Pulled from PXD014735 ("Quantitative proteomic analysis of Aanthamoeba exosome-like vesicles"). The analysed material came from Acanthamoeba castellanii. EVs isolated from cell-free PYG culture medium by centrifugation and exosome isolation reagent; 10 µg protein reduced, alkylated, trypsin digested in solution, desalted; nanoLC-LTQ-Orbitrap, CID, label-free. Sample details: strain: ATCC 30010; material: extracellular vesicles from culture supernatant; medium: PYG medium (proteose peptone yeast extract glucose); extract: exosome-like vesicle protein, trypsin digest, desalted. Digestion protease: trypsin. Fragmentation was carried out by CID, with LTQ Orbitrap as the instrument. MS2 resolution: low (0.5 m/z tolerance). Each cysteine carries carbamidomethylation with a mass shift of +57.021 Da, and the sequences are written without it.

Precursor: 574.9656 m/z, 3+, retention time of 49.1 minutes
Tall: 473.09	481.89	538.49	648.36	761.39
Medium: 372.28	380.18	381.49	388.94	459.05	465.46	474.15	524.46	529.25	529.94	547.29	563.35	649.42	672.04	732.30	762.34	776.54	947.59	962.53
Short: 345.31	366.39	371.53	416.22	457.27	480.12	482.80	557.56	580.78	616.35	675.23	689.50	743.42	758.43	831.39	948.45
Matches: {"LHNPNLSWLTDGDLK": "confident"}
Monoisotopic mass: 1721.8737 Da
Matched intensity: 66%
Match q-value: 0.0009
From protein: GM2activator protein (ACA1_091540, L8GII7)
Protein positions: 177-191
Neutral mass: 1721.875 Da
Annotated peaks: b6^2 (345.31); y7-H2O^2 (372.28); y7^2 (381.49); b7^2 (388.94); y8-H2O^2 (465.46); b8^2 (481.89); y5-H2O or b9-H2O^2 (529.25); b9^2 (538.49); y5 (547.29); y6 (648.36); y6 13C (649.42); b12^2 (675.23); b6 (689.50); b13^2 (732.30); y7-H2O (743.42); b7-H2O (758.43); y7 (761.39); y7 13C (762.34); b7 (776.54); y8 (947.59); y8 13C (948.45); b8 (962.53)